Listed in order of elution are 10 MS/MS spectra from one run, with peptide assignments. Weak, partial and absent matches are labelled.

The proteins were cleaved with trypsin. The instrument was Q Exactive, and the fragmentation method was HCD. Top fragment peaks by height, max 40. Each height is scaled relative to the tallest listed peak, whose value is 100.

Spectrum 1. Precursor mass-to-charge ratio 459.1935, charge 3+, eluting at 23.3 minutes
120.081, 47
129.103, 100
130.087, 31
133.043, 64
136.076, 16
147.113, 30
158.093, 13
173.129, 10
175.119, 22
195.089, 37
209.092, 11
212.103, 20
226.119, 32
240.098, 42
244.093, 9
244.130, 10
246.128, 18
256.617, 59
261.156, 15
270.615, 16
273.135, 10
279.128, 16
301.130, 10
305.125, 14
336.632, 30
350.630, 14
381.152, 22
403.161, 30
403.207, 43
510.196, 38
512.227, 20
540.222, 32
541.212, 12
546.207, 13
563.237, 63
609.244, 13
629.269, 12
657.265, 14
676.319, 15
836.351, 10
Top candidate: QE[Dehydrated]YHC[Carbamidomethyl]IC[Carbamidomethyl]GNGR (0.85); else something unlisted (0.15)
Modifications: dehydration on E2, carbamidomethylation on C5 and carbamidomethylation on C7
Calculated mass: 1374.5557 Da
Neutral mass: 1374.559 Da
Peak annotations: 133.043 [Imm-C(cam)]; 136.076 [Imm-Y]; 158.093 [y1-NH3]; 175.119 [y1]; 212.103 [a2]; 240.098 [b2]; 270.615 [b4++]; 350.630 [b5++]; 403.161 [b3]; 403.207 [y4]; 512.227 [a4]; 540.222 [b4]; 546.207 [y5-NH3]; 563.237 [y5]; 676.319 [y6]; 836.351 [y7]

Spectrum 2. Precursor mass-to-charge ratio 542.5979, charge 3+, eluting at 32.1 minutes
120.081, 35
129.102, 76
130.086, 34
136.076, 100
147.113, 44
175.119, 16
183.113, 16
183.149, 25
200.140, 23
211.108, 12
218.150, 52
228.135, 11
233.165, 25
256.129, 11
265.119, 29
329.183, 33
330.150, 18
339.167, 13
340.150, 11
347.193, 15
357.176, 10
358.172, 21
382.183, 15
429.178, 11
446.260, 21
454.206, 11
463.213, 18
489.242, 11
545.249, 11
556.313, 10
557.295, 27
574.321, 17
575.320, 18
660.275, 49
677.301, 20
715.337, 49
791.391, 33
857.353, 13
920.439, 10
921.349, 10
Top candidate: QNRYDM[Oxidation]NIQVEAK as its M+1 isotope (0.99)
Modifications: oxidation on M6
Calculated mass: 1623.7675 Da
Neutral mass: 1624.772 Da (M+1 peak)
Peak annotations: 129.102 [y1-H2O]; 130.086 [y1-NH3]; 136.076 [Imm-Y]; 147.113 [y1]; 200.140 [y2-H2O]; 218.150 [y2]; 228.135 [internal NI]; 329.183 [y3-H2O]; 330.150 [b5-H2O++]; 339.167 [internal QVE-H2O]; 347.193 [y3]; 357.176 [internal QVE]; 382.183 [b3-NH3]; 446.260 [y4]; 545.249 [b4-NH3]; 556.313 [y5-H2O]; 557.295 [y5-NH3]; 574.321 [y5]; 575.320 [y5 M+1]; 660.275 [b5-NH3]; 677.301 [b5]; 921.349 [b7-NH3]

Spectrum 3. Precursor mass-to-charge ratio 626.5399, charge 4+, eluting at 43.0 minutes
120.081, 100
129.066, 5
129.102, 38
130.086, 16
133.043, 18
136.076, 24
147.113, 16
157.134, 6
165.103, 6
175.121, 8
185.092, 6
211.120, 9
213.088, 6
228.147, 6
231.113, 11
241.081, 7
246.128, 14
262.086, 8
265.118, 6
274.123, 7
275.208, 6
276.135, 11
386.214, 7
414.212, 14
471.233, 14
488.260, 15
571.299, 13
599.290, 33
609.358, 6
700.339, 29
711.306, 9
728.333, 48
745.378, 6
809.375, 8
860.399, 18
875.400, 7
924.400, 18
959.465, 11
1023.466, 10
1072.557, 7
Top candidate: ARGEGQEFQTTC[Carbamidomethyl]LVDEEEM[Oxidation]KK as its M+2 isotope (0.99)
Modifications: carbamidomethylation on C12 and oxidation on M19
Calculated mass: 2500.1210 Da
Neutral mass: 2502.130 Da (M+2 peak)
Peak annotations: 120.081 [Imm-F]; 129.102 [y1-H2O]; 130.086 [y1-NH3]; 133.043 [Imm-C(cam)]; 147.113 [y1]; 211.120 [b2-NH3]; 228.147 [b2]; 246.128 [internal C[Carbamidomethyl]L-CO]; 262.086 [internal TC[Carbamidomethyl]]; 274.123 [internal C[Carbamidomethyl]L]; 275.208 [y2]; 276.135 [internal FQ]; 386.214 [a4]; 414.212 [b4]; 471.233 [b5]; 571.299 [a6]; 599.290 [b6]; 700.339 [a7]; 711.306 [b7-NH3]; 728.333 [b7]; 745.378 [y6-CH4SO]; 809.375 [y6]; 860.399 [y7-CH4SO]; 875.400 [b8]; 924.400 [y7]; 959.465 [y8-CH4SO]; 1023.466 [y8]; 1072.557 [y9-CH4SO]

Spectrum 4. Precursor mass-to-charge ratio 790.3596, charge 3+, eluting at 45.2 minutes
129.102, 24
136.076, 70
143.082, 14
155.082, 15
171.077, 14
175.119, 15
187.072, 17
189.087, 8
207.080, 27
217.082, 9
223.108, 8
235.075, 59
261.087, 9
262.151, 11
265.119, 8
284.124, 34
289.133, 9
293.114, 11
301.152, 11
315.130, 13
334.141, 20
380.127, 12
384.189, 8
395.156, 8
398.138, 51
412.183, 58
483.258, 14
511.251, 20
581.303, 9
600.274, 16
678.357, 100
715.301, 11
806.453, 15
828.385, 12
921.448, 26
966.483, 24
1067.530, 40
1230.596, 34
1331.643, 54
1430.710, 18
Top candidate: M[Oxidation]SYEPGEQVTYTC[Carbamidomethyl]KPGYVSR as its M+1 isotope (0.99)
Modifications: oxidation on M1 and carbamidomethylation on C13
Calculated mass: 2367.0511 Da
Neutral mass: 2368.057 Da (M+1 peak)
Peak annotations: 136.076 [Imm-Y]; 155.082 [internal PG]; 171.077 [b2-CH4SO]; 175.119 [y1]; 187.072 [internal GE]; 207.080 [a2]; 235.075 [b2]; 262.151 [y2]; 265.119 [internal TY]; 284.124 [internal EPG]; 289.133 [internal C[Carbamidomethyl]K]; 293.114 [internal YE]; 315.130 [internal GEQ]; 334.141 [b3-CH4SO]; 380.127 [b3-H2O]; 398.138 [b3]; 412.183 [internal PGEQ]; 511.251 [internal PGEQV]; 581.303 [y5]; 678.357 [y6]; 806.453 [y7]; 921.448 [y16++]; 966.483 [y8]; 1067.530 [y9]; 1230.596 [y10]; 1331.643 [y11]; 1430.710 [y12]

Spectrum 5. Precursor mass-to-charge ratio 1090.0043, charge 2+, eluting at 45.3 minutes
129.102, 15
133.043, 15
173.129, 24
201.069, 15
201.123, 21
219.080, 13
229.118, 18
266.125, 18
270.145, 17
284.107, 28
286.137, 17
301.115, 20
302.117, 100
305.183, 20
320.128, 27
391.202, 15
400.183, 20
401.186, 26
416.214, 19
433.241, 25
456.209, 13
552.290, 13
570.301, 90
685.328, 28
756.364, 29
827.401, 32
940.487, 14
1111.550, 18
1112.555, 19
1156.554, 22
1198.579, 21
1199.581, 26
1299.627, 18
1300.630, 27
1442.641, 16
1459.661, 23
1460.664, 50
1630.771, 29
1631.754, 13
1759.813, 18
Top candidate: MSTVEGIC[Carbamidomethyl]TSGNLAADHQGTK as its M+2 isotope (0.99)
Modifications: carbamidomethylation on C8
Calculated mass: 2175.9889 Da
Neutral mass: 2177.994 Da (M+2 peak)
Peak annotations: 129.102 [y1-H2O]; 133.043 [Imm-C(cam)]; 173.129 [internal TV-CO]; 201.069 [b2-H2O]; 201.123 [internal TV]; 219.080 [b2]; 229.118 [internal VE]; 266.125 [internal HQ]; 286.137 [internal VEG]; 302.117 [b3-H2O]; 305.183 [y3]; 320.128 [b3]; 401.186 [b4-H2O]; 416.214 [y4-NH3]; 433.241 [y4]; 552.290 [y5-H2O]; 570.301 [y5]; 685.328 [y6]; 756.364 [y7]; 827.401 [y8]; 940.487 [y9]; 1111.550 [y11]; 1112.555 [y11 M+1]; 1198.579 [y12]; 1199.581 [y12 M+1]; 1299.627 [y13]; 1300.630 [y13 M+1]; 1442.641 [y14-NH3]; 1459.661 [y14]; 1460.664 [y14 M+1]

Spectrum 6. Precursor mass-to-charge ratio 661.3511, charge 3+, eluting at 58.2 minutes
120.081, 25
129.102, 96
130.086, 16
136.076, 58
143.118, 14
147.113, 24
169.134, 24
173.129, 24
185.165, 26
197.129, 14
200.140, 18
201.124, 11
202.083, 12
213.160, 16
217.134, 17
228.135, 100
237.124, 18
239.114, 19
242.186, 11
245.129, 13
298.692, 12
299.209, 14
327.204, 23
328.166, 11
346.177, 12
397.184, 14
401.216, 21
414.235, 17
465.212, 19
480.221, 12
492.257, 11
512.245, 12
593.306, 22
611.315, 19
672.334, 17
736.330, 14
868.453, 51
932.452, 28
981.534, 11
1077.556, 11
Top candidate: GGIVLTGTHTLPVE[Methyl]QGNM[Oxidation]K (0.40); else something unlisted (0.60)
Neutral mass: 1981.031 Da
Peak annotations: 129.102 [y1-H2O]; 130.086 [y1-NH3]; 147.113 [y1]; 200.140 [a3]; 228.135 [b3]; 299.209 [a4]; 327.204 [b4]; 397.184 [internal TGTH]; 401.216 [y4-CH4SO]; 465.212 [y4]; 672.334 [y6-CH4SO]; 736.330 [y6]; 868.453 [y8-CH4SO]; 932.452 [y8]; 981.534 [y9-CH4SO]

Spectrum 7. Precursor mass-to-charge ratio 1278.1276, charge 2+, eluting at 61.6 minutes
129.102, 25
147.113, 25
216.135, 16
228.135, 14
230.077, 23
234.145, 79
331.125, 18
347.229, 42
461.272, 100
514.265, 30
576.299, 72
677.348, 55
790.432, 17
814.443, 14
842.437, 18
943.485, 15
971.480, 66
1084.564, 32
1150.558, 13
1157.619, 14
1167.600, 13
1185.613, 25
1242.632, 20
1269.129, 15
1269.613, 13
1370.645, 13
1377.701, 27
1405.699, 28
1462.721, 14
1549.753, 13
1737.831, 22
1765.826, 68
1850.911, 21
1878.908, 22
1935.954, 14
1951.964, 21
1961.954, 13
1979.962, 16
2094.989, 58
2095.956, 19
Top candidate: VREEGTGLELTGYGSSEITN[Deamidated]NLSK (0.90); else VREEGTGLELTGYGSSEITNN[Deamidated]LSK (0.10)
Modifications: deamidation on N20
Calculated mass: 2554.2399 Da
Neutral mass: 2554.241 Da
Peak annotations under the best match: 129.102 [y1-H2O]; 147.113 [y1]; 216.135 [y2-H2O]; 228.135 [internal NL]; 230.077 [internal N[Deamidated]N]; 234.145 [y2]; 331.125 [internal TN[Deamidated]N]; 347.229 [y3]; 461.272 [y4]; 514.265 [b4]; 576.299 [y5]; 677.348 [y6]; 790.432 [y7]; 814.443 [a8]; 842.437 [b8]; 943.485 [a9]; 971.480 [b9]; 1084.564 [b10]; 1150.558 [y11]; 1157.619 [a11]; 1167.600 [b11-H2O]; 1185.613 [b11]; 1242.632 [b12]; 1269.129 [p-H2O++]; 1269.613 [p-NH3++]; 1370.645 [y13]; 1377.701 [a13]; 1405.699 [b13]; 1462.721 [b14]; 1549.753 [b15]; 1737.831 [a17]; 1765.826 [b17]; 1850.911 [a18]; 1878.908 [b18]; 1951.964 [a19]; 1961.954 [b19-H2O]; 1979.962 [b19]; 2094.989 [b20]

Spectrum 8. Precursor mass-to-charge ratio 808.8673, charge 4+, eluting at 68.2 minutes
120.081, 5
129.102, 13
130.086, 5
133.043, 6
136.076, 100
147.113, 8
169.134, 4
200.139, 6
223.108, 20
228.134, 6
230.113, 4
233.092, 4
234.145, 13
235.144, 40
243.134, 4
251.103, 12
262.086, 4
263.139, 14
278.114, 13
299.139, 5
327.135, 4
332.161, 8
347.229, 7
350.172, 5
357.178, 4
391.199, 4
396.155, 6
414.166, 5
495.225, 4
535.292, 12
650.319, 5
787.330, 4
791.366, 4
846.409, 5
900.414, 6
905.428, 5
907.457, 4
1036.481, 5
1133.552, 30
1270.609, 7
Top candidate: VYSYYNLEETC[Carbamidomethyl]TQFYHPEKEDGMLSK as its M+1 isotope (0.90)
Modifications: carbamidomethylation on C11
Calculated mass: 3230.4213 Da
Neutral mass: 3231.440 Da (M+1 peak)
Peak annotations: 120.081 [Imm-F]; 129.102 [y1-H2O]; 130.086 [y1-NH3]; 133.043 [Imm-C(cam)]; 136.076 [Imm-Y]; 147.113 [y1]; 200.139 [internal NL-CO]; 223.108 [internal YS-CO]; 228.134 [internal NL]; 230.113 [internal TQ]; 233.092 [internal YS-H2O]; 234.145 [y2]; 235.144 [a2]; 243.134 [internal LE]; 251.103 [internal YS]; 262.086 [internal TC[Carbamidomethyl]]; 263.139 [b2]; 278.114 [internal YN]; 299.139 [internal YY-CO]; 327.135 [internal YY]; 332.161 [b3-H2O]; 347.229 [y3]; 350.172 [b3]; 357.178 [internal NLE]; 391.199 [internal YNL]; 396.155 [internal YSY-H2O]; 414.166 [internal YSY]; 495.225 [b4-H2O]; 535.292 [y5]; 650.319 [y6]; 905.428 [y15++]; 907.457 [y8]; 1133.552 [y10]; 1270.609 [y11]

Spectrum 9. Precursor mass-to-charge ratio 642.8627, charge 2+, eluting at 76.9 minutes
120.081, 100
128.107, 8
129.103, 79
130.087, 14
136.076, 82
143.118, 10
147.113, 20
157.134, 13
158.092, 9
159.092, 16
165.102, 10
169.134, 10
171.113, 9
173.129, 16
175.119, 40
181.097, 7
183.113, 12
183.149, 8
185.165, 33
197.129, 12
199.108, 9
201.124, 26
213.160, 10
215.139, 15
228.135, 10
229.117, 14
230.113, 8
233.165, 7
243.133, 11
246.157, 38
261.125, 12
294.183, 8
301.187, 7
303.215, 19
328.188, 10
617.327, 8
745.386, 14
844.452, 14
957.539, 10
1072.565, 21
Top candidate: IVDLVQE[Methyl]LDAR (0.75); else IVDLVQELD[Methyl]AR (0.10)
Neutral mass: 1283.711 Da
Peak annotations under the best match: 158.092 [y1-NH3]; 175.119 [y1]; 185.165 [a2]; 213.160 [b2]; 246.157 [y2]; 328.188 [b3]; 617.327 [y5]; 745.386 [y6]; 844.452 [y7]; 957.539 [y8]; 1072.565 [y9]

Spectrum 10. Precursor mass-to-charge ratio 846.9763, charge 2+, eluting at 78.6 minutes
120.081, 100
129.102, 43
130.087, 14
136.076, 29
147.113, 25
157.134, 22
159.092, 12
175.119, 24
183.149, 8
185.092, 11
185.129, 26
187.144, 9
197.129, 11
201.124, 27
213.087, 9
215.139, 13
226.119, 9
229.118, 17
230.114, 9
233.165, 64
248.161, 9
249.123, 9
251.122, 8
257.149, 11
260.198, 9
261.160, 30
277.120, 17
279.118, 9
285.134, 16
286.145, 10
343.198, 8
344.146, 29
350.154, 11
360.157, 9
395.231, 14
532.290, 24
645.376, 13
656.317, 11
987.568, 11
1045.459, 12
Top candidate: LFETTLTQILHFTK as its M+1 isotope (0.99)
Modifications: none
Calculated mass: 1690.9294 Da
Neutral mass: 1691.938 Da (M+1 peak)
Peak annotations: 120.081 [Imm-F]; 129.102 [y1-H2O]; 130.087 [y1-NH3]; 147.113 [y1]; 187.144 [internal TL-CO]; 197.129 [internal TL-H2O]; 215.139 [internal TL]; 230.114 [internal TQ]; 233.165 [a2]; 248.161 [y2]; 249.123 [internal FT]; 261.160 [b2]; 277.120 [internal FE]; 285.134 [internal HF]; 343.198 [internal LTQ]; 395.231 [y3]; 532.290 [y4]; 645.376 [y5]; 987.568 [y8]